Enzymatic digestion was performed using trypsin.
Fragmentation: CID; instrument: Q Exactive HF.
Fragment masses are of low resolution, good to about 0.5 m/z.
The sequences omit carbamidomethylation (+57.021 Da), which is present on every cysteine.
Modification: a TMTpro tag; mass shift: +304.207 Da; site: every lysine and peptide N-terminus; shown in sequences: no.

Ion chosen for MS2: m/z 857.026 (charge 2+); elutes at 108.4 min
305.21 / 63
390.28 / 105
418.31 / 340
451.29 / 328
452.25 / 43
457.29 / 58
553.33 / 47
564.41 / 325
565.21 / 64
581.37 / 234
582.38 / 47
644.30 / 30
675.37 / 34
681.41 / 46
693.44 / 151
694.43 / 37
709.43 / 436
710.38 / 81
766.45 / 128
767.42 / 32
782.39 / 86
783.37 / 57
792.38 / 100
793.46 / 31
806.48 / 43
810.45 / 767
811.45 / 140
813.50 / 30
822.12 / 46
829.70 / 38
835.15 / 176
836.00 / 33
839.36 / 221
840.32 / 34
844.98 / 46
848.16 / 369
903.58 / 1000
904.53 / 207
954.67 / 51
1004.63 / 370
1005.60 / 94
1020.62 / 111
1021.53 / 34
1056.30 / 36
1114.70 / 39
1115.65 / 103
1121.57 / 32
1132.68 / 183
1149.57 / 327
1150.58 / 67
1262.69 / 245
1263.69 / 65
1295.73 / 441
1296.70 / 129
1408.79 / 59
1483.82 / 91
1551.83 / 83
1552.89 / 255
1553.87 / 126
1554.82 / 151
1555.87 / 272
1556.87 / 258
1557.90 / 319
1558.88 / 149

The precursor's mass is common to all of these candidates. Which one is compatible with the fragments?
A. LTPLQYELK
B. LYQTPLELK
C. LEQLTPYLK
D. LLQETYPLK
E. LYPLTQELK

The answer is B, LYQTPLELK. Matched b and y ion counts: 8 for A, 15 for B, 7 for C, 6 for D and 10 for E.

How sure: 99%
What each peak is:
390.28	a1
418.31	b1
451.29	y1
553.33	a2
564.41	y2
581.37	b2
582.38	b2 M+1
675.37	y3-H2O
681.41	a3
693.44	y3
694.43	y3 M+1
709.43	b3
710.38	b3 M+1
792.38	b4-H2O
806.48	y4
810.45	b4
811.45	b4 M+1
848.16	prec-H2O^2+
903.58	y5
904.53	y5 M+1
1004.63	y6
1005.60	y6 M+1
1020.62	b6
1021.53	b6 M+1
1114.70	y7-H2O
1115.65	y7-NH3
1121.57	a7
1132.68	y7
1149.57	b7
1150.58	b7 M+1
1262.69	b8
1263.69	b8 M+1
1295.73	y8
1296.70	y8 M+1